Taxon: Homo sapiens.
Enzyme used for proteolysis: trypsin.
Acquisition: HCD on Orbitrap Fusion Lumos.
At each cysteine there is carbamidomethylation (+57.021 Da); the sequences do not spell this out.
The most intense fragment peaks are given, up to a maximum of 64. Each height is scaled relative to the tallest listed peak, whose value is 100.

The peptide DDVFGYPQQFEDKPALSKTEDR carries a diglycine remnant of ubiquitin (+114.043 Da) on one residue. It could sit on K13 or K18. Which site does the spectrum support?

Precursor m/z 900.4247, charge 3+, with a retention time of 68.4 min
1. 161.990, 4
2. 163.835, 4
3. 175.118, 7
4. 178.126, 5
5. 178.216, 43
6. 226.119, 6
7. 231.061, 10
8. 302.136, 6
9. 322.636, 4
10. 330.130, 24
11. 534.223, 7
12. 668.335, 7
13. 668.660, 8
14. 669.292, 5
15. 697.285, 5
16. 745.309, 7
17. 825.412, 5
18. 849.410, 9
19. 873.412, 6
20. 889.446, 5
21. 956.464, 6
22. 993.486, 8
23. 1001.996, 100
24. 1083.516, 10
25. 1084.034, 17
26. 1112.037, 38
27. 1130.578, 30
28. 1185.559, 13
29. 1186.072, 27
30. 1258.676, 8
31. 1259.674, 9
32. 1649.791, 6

A fit to y6 at 849.410 and y9 at 1130.578 is obtained with K18 and not with K13. The modification resides on K18; written in full, DDVFGYPQQFEDKPALSK(gg)TEDR.

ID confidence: very strong
Explained peaks: {"y1": 175.118, "internal PQ": 226.119, "b2": 231.061, "a3": 302.136, "b3": 330.130, "b5": 534.223, "a6": 669.292, "b6": 697.285, "y13(2+)": 825.412, "y6": 849.410, "y14(2+)": 889.446, "y16-17(2+)": 993.486, "y16(2+)": 1001.996, "y17(2+)": 1083.516, "y18(2+)": 1112.037, "y9": 1130.578, "y19(2+)": 1185.559, "y10": 1258.676, "y10 isotope": 1259.674, "y13": 1649.791}